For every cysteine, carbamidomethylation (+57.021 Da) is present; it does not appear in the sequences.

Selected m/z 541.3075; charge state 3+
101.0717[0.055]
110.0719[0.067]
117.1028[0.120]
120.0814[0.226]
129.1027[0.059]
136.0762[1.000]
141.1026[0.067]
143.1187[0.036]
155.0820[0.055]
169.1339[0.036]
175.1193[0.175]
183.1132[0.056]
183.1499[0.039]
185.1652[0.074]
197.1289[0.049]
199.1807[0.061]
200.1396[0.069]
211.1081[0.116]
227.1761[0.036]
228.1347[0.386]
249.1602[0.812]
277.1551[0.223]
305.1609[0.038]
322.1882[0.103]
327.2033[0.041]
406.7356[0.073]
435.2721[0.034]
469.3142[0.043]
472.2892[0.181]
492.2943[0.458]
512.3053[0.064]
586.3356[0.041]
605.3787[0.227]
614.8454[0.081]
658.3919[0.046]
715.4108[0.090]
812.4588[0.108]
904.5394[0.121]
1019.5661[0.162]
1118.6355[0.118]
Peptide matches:
#1 YIVQVDGK(+114.04)IGLFR: very strong
Precursor mass error: +1.2 ppm
Matched intensity: 74%
Bond coverage: 9 of 12
Organism: Homo sapiens
Measured neutral mass: 1620.901 Da
Order not shown by the fragments: Y1-I2, V3-Q4, G7-K8
Peak labels: immonium Q at 101.07 | immonium F at 120.08 | immonium Y at 136.08 | y1 at 175.12 | int VQ-CO at 200.14 | int VQ at 228.13 | a2 at 249.16 | b2 at 277.16 | y2-NH3 at 305.16 | y2 at 322.19 | int VQV at 327.20 | y3 at 435.27 | y4 at 492.29 | y5 at 605.38 | y10-H2O^2+ at 614.85 | y7 at 904.54 | y8 at 1019.57 | y9 at 1118.64

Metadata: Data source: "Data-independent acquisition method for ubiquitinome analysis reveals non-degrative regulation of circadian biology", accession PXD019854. Species sampled: Homo sapiens. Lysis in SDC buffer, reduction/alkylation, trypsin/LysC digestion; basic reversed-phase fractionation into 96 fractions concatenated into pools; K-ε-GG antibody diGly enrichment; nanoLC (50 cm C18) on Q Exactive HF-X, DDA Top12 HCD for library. Protease: trypsin. The method of fragmentation was HCD.